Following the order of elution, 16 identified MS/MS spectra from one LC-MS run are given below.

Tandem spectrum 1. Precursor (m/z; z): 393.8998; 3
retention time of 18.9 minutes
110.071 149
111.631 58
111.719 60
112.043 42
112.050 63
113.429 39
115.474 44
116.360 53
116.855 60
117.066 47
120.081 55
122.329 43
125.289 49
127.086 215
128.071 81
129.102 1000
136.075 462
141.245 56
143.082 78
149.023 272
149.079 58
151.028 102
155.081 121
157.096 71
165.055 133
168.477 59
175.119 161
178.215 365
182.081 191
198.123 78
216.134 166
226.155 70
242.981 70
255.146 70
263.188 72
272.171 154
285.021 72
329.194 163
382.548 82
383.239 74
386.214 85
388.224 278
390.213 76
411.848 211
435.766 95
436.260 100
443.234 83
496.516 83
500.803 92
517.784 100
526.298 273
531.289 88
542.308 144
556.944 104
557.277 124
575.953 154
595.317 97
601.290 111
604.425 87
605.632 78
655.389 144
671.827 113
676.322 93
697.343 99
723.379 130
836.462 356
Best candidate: KSKIQREKY [near certain, 99%]
Formula: C52H90N16O15; Monoisotopic mass: 1178.6772 Da
Explained peaks:
y1+	182.081
y4+	595.317
y5+	723.379
y6+	836.462
y8++	526.298
b2+	216.134
b7++	435.766
y8-NH3++	517.784
b2-H2O+	198.123
parent-NH3+++	388.224
int QREK	542.308
Imm-Y	136.075

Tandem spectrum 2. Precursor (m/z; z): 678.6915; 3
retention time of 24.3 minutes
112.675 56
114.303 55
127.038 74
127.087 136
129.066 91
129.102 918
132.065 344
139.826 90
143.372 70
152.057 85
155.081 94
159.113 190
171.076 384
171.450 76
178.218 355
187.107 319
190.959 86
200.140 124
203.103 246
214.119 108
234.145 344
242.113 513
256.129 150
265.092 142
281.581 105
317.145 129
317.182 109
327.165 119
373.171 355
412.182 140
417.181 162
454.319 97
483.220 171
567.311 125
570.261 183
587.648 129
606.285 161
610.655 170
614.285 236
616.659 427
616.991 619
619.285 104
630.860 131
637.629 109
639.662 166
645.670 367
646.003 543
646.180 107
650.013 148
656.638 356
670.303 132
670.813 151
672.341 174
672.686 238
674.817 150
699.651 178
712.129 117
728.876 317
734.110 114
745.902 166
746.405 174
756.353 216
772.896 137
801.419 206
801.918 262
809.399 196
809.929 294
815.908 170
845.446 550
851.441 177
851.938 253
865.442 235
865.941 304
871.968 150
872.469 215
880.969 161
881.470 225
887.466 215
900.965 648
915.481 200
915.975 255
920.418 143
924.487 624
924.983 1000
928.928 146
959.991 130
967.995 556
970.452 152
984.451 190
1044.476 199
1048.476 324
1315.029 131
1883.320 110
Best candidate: VSSAAQTEKGGRTQSQLAKS [near certain, 99%]
Formula: C82H144N28O32; Monoisotopic mass: 2033.0501 Da
Explained peaks:
y2+	234.145
y6++	317.182
y12++	630.860
y14++	745.902
y15++	809.929
y16++	845.446
y17++	880.969
y17+++	587.648
y18++	924.487
y18+++	616.659
y19++	967.995
y19+++	645.670
b2+	187.107
b17++	865.442
b18++	900.965
y15-NH3++	801.419
y17-H2O++	871.968
y18-H2O++	915.481
y18-NH3++	915.975
b3-H2O+	256.129
b4-H2O+	327.165
b8-H2O+	756.353
a2+	159.113
parent-H2O+++	672.686
int TQS	317.145
y18+++ isotope	616.991
y19+++ isotope	646.003
y14++ isotope	746.405
y15-NH3++ isotope	801.918
b17++ isotope	865.941
y17-H2O++ isotope	872.469
y17++ isotope	881.470
y18++ isotope	924.983

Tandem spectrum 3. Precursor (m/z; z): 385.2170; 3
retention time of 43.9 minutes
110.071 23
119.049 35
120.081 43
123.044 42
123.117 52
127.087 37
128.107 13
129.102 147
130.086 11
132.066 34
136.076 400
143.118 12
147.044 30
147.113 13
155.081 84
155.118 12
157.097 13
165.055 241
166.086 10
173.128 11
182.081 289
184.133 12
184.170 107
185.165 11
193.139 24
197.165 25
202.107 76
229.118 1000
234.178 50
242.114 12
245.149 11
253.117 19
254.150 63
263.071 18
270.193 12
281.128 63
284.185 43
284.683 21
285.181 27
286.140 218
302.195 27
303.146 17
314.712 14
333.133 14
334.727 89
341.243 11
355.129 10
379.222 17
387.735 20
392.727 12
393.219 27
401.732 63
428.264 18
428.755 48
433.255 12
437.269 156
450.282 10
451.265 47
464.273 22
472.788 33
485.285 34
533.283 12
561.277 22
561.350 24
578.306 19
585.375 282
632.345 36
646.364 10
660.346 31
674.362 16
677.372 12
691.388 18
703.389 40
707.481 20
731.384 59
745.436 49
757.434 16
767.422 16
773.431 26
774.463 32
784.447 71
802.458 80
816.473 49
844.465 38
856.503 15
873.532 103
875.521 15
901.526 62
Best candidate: KLYRPGSVAY [very likely, 90%]
Formula: C54H84N14O14; Monoisotopic mass: 1152.6291 Da
Explained peaks:
y1+	182.081
y2+	253.117
b4+	561.350
b7+	802.458
b7++	401.732
b8+	901.526
b8++	451.265
y7-H2O+	731.384
b7-H2O+	784.447
b7-H2O++	392.727
b7-NH3++	393.219
a7+	774.463
a8+	873.532
int PGS	242.114
int LYR	433.255
Imm-Y	136.076

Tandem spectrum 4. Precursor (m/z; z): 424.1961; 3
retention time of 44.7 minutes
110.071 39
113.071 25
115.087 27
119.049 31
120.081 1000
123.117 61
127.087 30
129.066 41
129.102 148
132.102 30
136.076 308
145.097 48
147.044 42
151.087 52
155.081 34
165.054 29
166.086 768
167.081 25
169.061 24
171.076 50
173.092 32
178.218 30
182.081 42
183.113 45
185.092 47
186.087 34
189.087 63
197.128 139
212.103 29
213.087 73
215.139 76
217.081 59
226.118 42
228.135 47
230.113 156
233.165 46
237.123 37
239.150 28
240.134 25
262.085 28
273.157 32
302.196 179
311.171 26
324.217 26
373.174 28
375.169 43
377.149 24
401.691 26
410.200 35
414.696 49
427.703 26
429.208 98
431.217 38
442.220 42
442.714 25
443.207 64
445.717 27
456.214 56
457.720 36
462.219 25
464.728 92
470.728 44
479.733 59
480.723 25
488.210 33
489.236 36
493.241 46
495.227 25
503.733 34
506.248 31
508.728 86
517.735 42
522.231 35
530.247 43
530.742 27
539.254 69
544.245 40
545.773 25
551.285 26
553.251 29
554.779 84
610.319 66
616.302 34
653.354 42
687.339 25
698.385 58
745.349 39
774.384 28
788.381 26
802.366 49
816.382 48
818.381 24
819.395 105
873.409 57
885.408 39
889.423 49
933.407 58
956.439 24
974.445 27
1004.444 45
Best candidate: TDDRKEGMTAF [near certain, 99%]
Formula: C52H83N15O20S; Monoisotopic mass: 1269.5660 Da
Explained peaks:
y1+	166.086
y2+	237.123
b2+	217.081
b4+	488.210
b5+	616.302
b6+	745.349
b6++	373.174
b7+	802.366
b7++	401.691
b8+	933.407
b9++	517.735
b10++	553.251
b9-H2O++	508.728
b10-H2O++	544.245
a2+	189.087
Imm-F	120.081

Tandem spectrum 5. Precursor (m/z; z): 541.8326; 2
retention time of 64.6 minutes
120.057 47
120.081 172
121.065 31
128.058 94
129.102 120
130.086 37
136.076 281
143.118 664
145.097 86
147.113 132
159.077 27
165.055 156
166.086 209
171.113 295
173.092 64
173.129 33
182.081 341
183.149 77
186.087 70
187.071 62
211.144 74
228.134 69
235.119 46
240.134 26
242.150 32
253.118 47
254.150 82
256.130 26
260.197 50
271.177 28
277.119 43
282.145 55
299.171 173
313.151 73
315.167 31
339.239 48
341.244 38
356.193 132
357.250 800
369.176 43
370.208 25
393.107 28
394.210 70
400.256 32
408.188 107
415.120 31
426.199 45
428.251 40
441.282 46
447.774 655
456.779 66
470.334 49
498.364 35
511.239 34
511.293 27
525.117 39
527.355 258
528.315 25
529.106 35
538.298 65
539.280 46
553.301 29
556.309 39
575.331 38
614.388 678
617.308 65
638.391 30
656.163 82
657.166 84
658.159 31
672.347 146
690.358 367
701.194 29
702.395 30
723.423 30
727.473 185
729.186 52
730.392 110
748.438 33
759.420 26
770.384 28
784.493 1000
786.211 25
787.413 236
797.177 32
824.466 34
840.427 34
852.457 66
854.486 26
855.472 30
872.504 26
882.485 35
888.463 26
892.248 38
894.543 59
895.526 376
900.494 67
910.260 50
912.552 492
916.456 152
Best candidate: AVQGISGLPLK [near certain, 99%]
Formula: C49H87N13O14; Monoisotopic mass: 1081.6495 Da
Explained peaks:
y1+	147.113
y2+	260.197
y3+	357.250
y4+	470.334
y5+	527.355
y6+	614.388
y7+	727.473
y8+	784.493
y9+	912.552
y9++	456.779
b2+	171.113
b3+	299.171
b4+	356.193
b6+	556.309
y1-H2O+	129.102
y1-NH3+	130.086
y3-H2O+	339.239
y9-H2O+	894.543
y9-NH3+	895.526
y9-H2O++	447.774
b3-NH3+	282.145
b6-H2O+	538.298
b6-NH3+	539.280
a2+	143.118
a3+	271.177
a6+	528.315
int LP-CO	183.149
int QG	186.087
int LP	211.144
int VQ	228.134
int GISG	315.167

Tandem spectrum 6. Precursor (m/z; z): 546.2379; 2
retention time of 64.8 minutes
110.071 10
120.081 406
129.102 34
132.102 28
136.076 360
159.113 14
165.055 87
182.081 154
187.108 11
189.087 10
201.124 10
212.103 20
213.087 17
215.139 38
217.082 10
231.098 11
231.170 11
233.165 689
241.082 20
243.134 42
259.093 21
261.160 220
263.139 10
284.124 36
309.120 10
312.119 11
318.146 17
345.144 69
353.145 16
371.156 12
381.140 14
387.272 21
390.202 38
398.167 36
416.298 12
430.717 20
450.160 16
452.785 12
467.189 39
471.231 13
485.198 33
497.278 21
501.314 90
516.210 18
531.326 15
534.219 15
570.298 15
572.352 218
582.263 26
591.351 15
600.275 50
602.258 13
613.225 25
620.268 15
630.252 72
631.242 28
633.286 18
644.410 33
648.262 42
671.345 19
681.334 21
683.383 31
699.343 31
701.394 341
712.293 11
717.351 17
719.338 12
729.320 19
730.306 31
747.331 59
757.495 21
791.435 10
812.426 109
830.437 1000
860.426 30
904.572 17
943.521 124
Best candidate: NPDASYVYY [near certain, 99%]
Formula: C51H66N10O17; Monoisotopic mass: 1090.4607 Da
Explained peaks:
y1+	182.081
y2+	345.144
b2+	212.103
b4+	398.167
b5+	485.198
b6+	648.262
b7+	747.331
b3-H2O+	309.120
b4-NH3+	381.140
b5-H2O+	467.189
b6-H2O+	630.252
b7-H2O+	729.320
b7-NH3+	730.306
a6+	620.268
a7+	719.338
Imm-Y	136.076
Probable second peptide in the scan: FLEEANRVL, 2+, precursor 545.80. Ions: y1+ 132.102, y2+ 231.170, b2+ 261.160, y3+ 387.272, b3+ 390.202, y4+ 501.314, y5+ 572.352, y6+ 701.394, y7+ 830.437, b7+ 860.426, y8+ 943.521

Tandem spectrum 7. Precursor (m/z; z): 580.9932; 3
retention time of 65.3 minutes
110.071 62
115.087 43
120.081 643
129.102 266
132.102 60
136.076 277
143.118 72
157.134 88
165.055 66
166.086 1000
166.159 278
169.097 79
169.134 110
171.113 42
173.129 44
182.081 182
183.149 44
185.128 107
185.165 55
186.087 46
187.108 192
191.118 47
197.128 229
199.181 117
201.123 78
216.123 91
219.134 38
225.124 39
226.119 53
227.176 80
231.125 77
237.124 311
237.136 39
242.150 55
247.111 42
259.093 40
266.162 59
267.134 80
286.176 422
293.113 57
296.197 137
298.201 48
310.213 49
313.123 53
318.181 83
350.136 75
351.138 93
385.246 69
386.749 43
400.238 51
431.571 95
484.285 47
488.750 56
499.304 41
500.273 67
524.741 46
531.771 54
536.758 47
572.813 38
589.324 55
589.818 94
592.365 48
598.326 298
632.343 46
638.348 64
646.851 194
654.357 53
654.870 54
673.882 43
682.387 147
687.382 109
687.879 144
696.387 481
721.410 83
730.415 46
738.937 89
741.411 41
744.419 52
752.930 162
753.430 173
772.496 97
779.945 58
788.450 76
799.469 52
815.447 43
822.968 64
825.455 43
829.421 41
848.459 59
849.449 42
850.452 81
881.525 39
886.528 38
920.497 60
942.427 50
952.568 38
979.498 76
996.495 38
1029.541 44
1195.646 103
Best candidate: KHTSSLKVANEPVLAF [near certain, 98%]
Formula: C79H129N21O23; Monoisotopic mass: 1739.9570 Da
Explained peaks:
y1+	166.086
y2+	237.124
b2+	266.162
b6+	654.357
b8+	881.525
b11+	1195.646
b11++	598.326
b12++	646.851
b13++	696.387
b14++	752.930
b15++	788.450
b11-H2O++	589.324
b11-NH3++	589.818
b13-H2O++	687.382
b14-NH3++	744.419
int PVL	310.213
Imm-H	110.071
Imm-F	120.081
b13-H2O++ isotope	687.879
b14++ isotope	753.430

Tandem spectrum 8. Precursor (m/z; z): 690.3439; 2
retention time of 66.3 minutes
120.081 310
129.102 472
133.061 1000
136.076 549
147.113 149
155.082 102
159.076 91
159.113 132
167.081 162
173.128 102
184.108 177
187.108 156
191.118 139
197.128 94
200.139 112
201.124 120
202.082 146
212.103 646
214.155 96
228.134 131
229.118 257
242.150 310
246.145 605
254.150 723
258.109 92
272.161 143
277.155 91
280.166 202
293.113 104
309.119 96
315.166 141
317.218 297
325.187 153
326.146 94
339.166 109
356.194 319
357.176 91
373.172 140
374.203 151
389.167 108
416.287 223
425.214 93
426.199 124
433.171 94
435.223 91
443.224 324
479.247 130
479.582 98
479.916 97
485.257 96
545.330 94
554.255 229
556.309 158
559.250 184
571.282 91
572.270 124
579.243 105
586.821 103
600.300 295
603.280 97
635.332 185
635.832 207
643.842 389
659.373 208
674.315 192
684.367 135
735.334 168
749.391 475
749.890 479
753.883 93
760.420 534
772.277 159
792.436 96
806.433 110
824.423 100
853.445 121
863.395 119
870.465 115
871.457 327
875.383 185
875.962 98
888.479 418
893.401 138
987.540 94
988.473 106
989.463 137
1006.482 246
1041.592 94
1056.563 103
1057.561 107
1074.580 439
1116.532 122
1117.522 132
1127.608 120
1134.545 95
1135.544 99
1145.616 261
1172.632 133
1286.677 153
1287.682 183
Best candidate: GTIYEGASNIQLN [near certain, 99%]
Formula: C59H94N16O22; Monoisotopic mass: 1378.6729 Da
Explained peaks:
y1+	133.061
y2+	246.145
y3+	374.203
b2+	159.076
b3+	272.161
b4+	435.223
b9+	893.401
b10+	1006.482
b11+	1134.545
y2-H2O+	228.134
y2-NH3+	229.118
y3-H2O+	356.194
y3-NH3+	357.176
b3-H2O+	254.150
b6-H2O+	603.280
b7-H2O+	674.315
b9-H2O+	875.383
b10-H2O+	988.473
b10-NH3+	989.463
b11-H2O+	1116.532
b11-NH3+	1117.522
int EGA	258.109
int SNI	315.166
int SNIQ	443.224
Imm-Y	136.076
b11+ isotope	1135.544

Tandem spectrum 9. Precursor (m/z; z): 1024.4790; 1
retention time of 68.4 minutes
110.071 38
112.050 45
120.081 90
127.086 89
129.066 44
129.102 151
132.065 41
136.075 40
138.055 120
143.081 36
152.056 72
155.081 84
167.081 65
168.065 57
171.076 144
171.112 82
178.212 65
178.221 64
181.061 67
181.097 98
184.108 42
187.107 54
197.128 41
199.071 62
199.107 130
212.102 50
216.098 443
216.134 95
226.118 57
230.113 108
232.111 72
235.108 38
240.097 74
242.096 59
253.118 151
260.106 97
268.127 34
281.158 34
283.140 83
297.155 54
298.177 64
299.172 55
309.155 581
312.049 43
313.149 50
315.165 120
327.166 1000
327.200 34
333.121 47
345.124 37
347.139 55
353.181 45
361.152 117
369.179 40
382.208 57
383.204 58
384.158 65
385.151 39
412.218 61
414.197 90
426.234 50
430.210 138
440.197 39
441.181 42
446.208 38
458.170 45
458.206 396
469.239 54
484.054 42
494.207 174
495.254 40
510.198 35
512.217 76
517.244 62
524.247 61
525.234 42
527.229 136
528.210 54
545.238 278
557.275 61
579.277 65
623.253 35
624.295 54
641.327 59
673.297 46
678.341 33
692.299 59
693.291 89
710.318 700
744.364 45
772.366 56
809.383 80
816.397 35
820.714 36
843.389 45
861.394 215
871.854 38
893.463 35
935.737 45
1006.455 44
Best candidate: SQVPTQMSF [near certain, 99%]
Formula: C44H69N11O15S; Monoisotopic mass: 1023.4695 Da
Explained peaks:
y2+	253.118
y3+	384.158
y4+	512.217
y6+	710.318
y7+	809.383
b2+	216.098
b3+	315.165
b4+	412.218
b6+	641.327
b7+	772.366
y2-H2O+	235.108
y4-H2O+	494.207
y6-NH3+	693.291
b5-H2O+	495.254
b6-NH3+	624.295
int VPT	298.177
int PTQ-H2O	309.155
int PTQ	327.166
int QMS	347.139
int TQM	361.152
int QVPT	426.234
int PTQM	458.206
int PTQMS	545.238
Imm-F	120.081

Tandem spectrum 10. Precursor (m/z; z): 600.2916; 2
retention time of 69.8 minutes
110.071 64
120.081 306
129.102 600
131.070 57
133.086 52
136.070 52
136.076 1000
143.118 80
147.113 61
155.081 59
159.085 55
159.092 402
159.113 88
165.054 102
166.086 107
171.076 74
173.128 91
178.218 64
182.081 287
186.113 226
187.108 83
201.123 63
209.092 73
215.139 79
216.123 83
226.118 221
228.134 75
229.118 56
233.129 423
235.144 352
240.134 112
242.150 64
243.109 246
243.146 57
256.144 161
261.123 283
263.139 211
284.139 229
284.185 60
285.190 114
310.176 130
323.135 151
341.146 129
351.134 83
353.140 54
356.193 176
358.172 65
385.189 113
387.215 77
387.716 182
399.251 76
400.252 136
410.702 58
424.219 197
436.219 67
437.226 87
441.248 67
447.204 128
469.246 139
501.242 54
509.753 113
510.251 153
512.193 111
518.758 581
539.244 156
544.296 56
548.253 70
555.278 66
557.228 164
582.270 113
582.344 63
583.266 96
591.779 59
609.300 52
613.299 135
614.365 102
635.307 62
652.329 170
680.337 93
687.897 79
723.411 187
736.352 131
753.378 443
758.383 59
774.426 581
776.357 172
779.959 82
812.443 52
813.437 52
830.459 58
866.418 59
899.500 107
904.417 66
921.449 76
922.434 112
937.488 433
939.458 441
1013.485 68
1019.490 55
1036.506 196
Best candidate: YPWTIDNKY [near certain, 99%]
Formula: C58H78N12O16; Monoisotopic mass: 1198.5659 Da
Explained peaks:
y1+	182.081
y2+	310.176
y3+	424.219
y4+	539.244
y5+	652.329
y6+	753.378
y7+	939.458
y8+	1036.506
y8++	518.758
b2+	261.123
b3+	447.204
b4+	548.253
b6+	776.357
b8++	509.753
y5-NH3+	635.307
y6-NH3+	736.352
y7-H2O+	921.449
y7-NH3+	922.434
y8-NH3+	1019.490
b8-NH3++	501.242
a2+	233.129
parent-NH3++	591.779
int ID-CO	201.123
int TI	215.139
int ID	229.118
int NK	243.146
int PW-CO	256.144
int PW	284.139
int DNK	358.172
int PWT	385.189
int PWTID	613.299
Imm-Y	136.076
Imm-W	159.092

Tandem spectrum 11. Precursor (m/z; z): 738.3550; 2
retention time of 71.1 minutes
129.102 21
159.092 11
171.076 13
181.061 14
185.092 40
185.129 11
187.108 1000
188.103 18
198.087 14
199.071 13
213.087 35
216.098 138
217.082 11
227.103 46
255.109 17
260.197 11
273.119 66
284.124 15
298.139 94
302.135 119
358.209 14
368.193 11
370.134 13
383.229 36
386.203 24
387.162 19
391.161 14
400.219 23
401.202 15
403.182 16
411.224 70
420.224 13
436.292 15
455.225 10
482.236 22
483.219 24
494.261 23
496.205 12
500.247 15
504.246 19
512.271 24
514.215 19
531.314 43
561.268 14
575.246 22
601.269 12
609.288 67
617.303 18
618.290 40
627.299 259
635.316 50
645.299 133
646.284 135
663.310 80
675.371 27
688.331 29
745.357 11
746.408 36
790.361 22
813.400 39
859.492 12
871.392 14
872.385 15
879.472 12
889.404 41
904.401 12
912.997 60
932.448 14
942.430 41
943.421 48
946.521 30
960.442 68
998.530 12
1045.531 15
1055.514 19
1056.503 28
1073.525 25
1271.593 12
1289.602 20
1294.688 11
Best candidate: NTGLGGYPEAITDPA [near certain, 99%]
Formula: C64H98N16O24; Monoisotopic mass: 1474.6940 Da
Explained peaks:
y2+	187.108
y3+	302.135
y4+	403.182
y8+	813.400
b2+	216.098
b3+	273.119
b4+	386.203
b6+	500.247
b7+	663.310
b9+	889.404
b10+	960.442
b11+	1073.525
b13+	1289.602
y3-H2O+	284.124
b2-H2O+	198.087
b2-NH3+	199.071
b3-H2O+	255.109
b4-H2O+	368.193
b6-H2O+	482.236
b6-NH3+	483.219
b7-H2O+	645.299
b7-NH3+	646.284
b9-H2O+	871.392
b9-NH3+	872.385
b10-H2O+	942.430
b10-NH3+	943.421
b11-H2O+	1055.514
b11-NH3+	1056.503
b13-H2O+	1271.593
a2+	188.103
a4+	358.209
a7+	635.316
a10+	932.448
a11+	1045.531
int DP-CO	185.092
int AI	185.129
int DP	213.087
int TD	217.082
int PE	227.103
int PEA	298.139
int AITD	401.202
int PEAI	411.224
int PEAIT	512.271
int PEAITD	627.299

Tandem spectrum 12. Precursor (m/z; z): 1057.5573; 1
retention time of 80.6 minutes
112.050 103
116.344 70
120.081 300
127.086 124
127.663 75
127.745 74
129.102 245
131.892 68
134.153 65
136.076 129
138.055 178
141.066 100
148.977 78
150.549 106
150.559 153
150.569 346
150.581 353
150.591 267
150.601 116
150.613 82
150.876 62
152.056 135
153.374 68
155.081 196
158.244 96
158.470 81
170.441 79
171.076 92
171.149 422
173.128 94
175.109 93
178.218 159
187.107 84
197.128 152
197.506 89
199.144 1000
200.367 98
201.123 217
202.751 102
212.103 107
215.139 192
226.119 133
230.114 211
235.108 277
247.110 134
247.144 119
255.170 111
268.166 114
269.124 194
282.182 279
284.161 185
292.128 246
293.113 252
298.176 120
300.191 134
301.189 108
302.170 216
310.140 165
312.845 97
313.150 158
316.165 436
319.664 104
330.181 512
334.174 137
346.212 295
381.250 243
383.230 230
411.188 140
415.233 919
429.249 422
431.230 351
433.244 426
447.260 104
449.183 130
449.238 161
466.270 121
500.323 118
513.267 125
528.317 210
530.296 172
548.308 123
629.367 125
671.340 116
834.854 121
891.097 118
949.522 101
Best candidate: VVFSITTQY [near certain, 98%]
Formula: C50H76N10O15; Monoisotopic mass: 1056.5492 Da
Explained peaks:
y2+	310.140
y3+	411.188
b2+	199.144
b3+	346.212
b4+	433.244
y2-H2O+	292.128
b4-H2O+	415.233
b5-H2O+	528.317
b6-H2O+	629.367
a2+	171.149
int SIT-H2O	284.161
int SIT	302.170
int VFS-H2O	316.165
int VFS	334.174
int VFSI	447.260
int FSIT	449.238
Imm-F	120.081
Imm-Y	136.076

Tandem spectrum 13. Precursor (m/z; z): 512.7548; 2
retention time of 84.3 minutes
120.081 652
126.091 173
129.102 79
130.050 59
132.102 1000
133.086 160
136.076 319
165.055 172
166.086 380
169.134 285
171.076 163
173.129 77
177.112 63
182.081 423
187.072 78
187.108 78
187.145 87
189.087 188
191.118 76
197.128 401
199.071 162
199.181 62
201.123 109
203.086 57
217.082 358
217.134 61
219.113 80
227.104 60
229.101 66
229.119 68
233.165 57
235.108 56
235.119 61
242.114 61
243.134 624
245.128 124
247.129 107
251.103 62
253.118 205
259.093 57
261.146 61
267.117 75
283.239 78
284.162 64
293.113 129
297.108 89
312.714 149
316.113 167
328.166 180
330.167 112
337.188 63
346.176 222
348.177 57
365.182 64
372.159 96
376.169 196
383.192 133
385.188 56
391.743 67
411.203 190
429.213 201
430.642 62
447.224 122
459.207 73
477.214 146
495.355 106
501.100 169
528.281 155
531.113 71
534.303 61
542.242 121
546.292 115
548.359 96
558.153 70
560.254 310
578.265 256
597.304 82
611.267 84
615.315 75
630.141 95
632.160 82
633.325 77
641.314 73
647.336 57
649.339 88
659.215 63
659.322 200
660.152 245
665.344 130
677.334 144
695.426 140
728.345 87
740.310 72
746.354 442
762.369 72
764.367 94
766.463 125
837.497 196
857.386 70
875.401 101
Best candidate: MPFTTVSEL [near certain, 98%]
Formula: C46H73N9O15S; Monoisotopic mass: 1023.4947 Da
Explained peaks:
y1+	132.102
y2+	261.146
y3+	348.177
y6+	649.339
b2+	229.101
b3+	376.169
b4+	477.214
b5+	578.265
b6+	677.334
b7+	764.367
y2-H2O+	243.134
y3-H2O+	330.167
b4-H2O+	459.207
b5-H2O+	560.254
b6-H2O+	659.322
b7-H2O+	746.354
b8-H2O+	875.401
int PFT-H2O	328.166
int PFT	346.176
int PFTT	447.224
int PFTTV	546.292
int PFTTVS	633.325
Imm-F	120.081
Probable second peptide in the scan: STAAFFLLR, 2+, precursor 513.29. Ions: b2+ 189.087, y4+ 548.359, y5+ 695.426, y6+ 766.463, y7+ 837.497

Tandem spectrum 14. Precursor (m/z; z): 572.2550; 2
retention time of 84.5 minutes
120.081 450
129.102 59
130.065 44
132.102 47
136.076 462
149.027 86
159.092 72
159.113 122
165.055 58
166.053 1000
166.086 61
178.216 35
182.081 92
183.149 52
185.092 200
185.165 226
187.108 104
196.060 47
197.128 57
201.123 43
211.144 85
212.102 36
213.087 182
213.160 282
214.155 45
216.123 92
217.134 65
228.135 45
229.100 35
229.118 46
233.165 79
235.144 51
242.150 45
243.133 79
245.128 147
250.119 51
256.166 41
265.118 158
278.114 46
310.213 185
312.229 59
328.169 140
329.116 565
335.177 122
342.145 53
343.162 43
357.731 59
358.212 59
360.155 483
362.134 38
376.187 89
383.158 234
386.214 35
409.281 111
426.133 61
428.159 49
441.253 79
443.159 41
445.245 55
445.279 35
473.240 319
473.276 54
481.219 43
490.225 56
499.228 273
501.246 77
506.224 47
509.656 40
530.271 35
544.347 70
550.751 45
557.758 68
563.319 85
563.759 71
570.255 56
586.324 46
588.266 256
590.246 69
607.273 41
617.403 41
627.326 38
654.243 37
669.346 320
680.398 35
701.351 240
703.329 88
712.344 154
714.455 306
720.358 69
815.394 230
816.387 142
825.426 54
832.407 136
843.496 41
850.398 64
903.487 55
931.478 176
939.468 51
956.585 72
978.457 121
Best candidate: DPFIDLNYM[Oxidation] [near certain, 99%]
Formula: C52H74N10O17S; Monoisotopic mass: 1142.4954 Da
Explained peaks:
y1+	166.053
y2+	329.116
y3+	443.159
b2+	213.087
b3+	360.155
b4+	473.240
b5+	588.266
b6+	701.351
b7+	815.394
b8+	978.457
y2-CH4SO+	265.118
y3-NH3+	426.133
y5-CH4SO+	607.273
y5-NH3+	654.243
y6-CH4SO+	720.358
b3-H2O+	342.145
b5-H2O+	570.255
a2+	185.092
a4+	445.245
int ID-CO	201.123
int PF-CO	217.134
int LN	228.135
int ID	229.118
int PF	245.128
int NY-CO	250.119
int NY	278.114
int DLN	343.162
int PFI	358.212
int FID	376.187
int DLNY	506.224
int PFIDL	586.324
Imm-F	120.081
Imm-Y	136.076

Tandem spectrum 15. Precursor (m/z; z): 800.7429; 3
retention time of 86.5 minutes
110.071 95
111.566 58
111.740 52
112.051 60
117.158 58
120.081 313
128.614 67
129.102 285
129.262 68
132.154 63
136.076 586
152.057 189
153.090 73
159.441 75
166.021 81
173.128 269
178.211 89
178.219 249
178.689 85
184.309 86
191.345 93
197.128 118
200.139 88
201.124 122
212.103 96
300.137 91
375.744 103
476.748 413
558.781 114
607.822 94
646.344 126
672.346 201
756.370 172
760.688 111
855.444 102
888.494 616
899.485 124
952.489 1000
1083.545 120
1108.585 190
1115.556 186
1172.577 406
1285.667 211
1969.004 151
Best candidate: SIEDALKAADTIGYPVM[Oxidation]IRSAY [very likely, 90%]
Formula: C106H170N26O35S; Monoisotopic mass: 2399.2043 Da
Explained peaks:
y6+	756.370
y7+	855.444
y8+	952.489
y8++	476.748
y10+	1172.577
b2+	201.124
b9+	899.485
b11+	1115.556
b13+	1285.667
y8-CH4SO+	888.494
y10-CH4SO+	1108.585
a2+	173.128
int PV	197.128
int KA	200.139
Imm-Y	136.076

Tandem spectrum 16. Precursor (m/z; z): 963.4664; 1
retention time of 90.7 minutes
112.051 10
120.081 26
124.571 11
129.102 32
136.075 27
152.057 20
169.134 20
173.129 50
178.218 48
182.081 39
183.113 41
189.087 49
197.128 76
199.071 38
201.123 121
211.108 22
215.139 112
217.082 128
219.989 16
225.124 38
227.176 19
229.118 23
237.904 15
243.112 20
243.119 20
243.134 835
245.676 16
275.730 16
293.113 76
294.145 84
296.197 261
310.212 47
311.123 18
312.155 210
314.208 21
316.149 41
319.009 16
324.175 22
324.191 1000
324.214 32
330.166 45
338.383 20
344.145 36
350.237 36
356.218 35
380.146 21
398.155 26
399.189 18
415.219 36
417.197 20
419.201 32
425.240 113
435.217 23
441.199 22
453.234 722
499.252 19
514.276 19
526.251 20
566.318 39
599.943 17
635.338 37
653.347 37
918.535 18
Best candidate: [Gln->pyro-Glu]-QVIEISEY [near certain, 99%]
Formula: C44H66N8O16; Monoisotopic mass: 962.4597 Da
Explained peaks:
y1+	182.081
y2+	311.123
y3+	398.155
b2+	211.108
b3+	324.191
b4+	453.234
b5+	566.318
b6+	653.347
y2-H2O+	293.113
y3-H2O+	380.146
b6-H2O+	635.338
a2+	183.113
a3+	296.197
a4+	425.240
int IS-CO	173.129
int SE-CO	189.087
int SE-H2O	199.071
int IS	201.123
int IE-CO	215.139
int SE	217.082
int IE-H2O	225.124
int IE	243.134
int EIS-H2O	312.155
int EIS	330.166
int IEI	356.218
Imm-Y	136.075

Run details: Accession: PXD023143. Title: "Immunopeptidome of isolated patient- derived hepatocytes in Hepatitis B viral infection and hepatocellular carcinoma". The biological material was derived from Homo sapiens. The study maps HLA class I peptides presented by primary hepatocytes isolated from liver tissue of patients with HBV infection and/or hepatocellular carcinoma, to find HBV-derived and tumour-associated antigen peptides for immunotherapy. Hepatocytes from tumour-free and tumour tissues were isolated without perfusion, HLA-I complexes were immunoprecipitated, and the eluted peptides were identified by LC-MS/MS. Conditions of this sample: extract: HLA-I bound peptides (immunoprecipitation). Undigested sample; no protease applied. Setup: Orbitrap Fusion Lumos, HCD.